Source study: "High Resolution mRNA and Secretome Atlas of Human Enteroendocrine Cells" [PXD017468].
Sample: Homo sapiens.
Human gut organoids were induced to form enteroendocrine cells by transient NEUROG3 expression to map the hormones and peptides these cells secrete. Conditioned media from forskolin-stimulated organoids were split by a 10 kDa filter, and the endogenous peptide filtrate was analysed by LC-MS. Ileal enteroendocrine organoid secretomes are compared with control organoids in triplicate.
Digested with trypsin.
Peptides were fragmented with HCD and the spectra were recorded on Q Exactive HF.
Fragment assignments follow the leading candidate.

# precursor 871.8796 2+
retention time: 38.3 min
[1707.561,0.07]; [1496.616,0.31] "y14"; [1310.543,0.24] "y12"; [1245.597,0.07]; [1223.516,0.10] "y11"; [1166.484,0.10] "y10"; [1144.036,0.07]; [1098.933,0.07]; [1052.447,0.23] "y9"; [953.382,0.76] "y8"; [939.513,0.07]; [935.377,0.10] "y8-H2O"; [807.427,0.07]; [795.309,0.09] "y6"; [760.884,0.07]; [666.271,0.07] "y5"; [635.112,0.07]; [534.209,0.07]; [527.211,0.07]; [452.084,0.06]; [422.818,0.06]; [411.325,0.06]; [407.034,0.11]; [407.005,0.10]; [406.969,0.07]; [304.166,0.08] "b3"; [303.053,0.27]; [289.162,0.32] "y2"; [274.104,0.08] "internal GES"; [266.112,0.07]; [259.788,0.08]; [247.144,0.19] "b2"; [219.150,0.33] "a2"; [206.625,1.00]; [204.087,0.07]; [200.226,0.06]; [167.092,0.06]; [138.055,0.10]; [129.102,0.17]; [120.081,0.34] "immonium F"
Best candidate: FVGESGNVGTEMMDNR [99%]
Chemical formula: C70H111N21O27S2; Monoisotopic mass: 1741.7400 Da; Precursor mass error: +2.7 ppm; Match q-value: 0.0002; Source protein: Cell migration-inducing and hyaluronan-binding protein (CEMIP, Q8WUJ3); Location: 838-853; Cleavage: one end was not made by the enzyme; Order taken from the database: F1-V2, G9-T10, M12-D14, N15-R16